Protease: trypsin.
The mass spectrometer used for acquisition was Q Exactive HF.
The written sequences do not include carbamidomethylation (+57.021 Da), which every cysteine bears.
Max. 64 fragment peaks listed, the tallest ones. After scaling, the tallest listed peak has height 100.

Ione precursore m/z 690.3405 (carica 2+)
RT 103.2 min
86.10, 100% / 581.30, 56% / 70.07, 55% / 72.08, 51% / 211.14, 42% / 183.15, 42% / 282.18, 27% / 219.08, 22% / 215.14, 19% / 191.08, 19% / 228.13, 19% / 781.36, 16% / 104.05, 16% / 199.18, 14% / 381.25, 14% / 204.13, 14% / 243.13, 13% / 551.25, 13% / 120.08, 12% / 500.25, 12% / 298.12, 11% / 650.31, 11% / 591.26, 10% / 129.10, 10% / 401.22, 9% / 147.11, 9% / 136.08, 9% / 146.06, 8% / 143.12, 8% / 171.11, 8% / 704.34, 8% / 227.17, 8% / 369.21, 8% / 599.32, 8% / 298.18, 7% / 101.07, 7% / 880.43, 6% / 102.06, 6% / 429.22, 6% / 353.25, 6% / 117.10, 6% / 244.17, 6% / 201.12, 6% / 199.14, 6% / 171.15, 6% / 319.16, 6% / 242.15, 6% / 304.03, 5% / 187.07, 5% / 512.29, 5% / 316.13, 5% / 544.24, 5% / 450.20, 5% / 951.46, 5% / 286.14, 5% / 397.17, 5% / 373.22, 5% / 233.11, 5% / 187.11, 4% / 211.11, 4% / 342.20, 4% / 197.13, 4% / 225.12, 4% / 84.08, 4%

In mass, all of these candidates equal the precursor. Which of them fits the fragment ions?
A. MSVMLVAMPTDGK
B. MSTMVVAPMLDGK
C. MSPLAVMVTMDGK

The peptide is MSPLAVMVTMDGK (C).

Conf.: near certain, 99%
Assigned peaks: 147.11 -> y1+; 204.13 -> y2+; 319.16 -> y3+; 450.20 -> y4+; 551.25 -> y5+; 650.31 -> y6+; 781.36 -> y7+; 880.43 -> y8+; 951.46 -> y9+; 581.30 -> y11++; 219.08 -> b2+; 316.13 -> b3+; 429.22 -> b4+; 500.25 -> b5+; 599.32 -> b6+; 129.10 -> y1-H2O+; 187.11 -> y2-NH3+; 298.12 -> b3-H2O+; 191.08 -> a2+; 401.22 -> a4+; 143.12 -> int(AV-CO); 171.11 -> int(AV); 183.15 -> int(PL-CO); 201.12 -> int(VT); 211.14 -> int(PL); 282.18 -> int(PLA); 298.18 -> int(SPL); 369.21 -> int(SPLA); 381.25 -> int(PLAV); 512.29 -> int(PLAVM); 70.07 -> P immonium; 72.08 -> V immonium; 84.08 -> K-NH3 immonium; 86.10 -> L/I immonium; 104.05 -> M immonium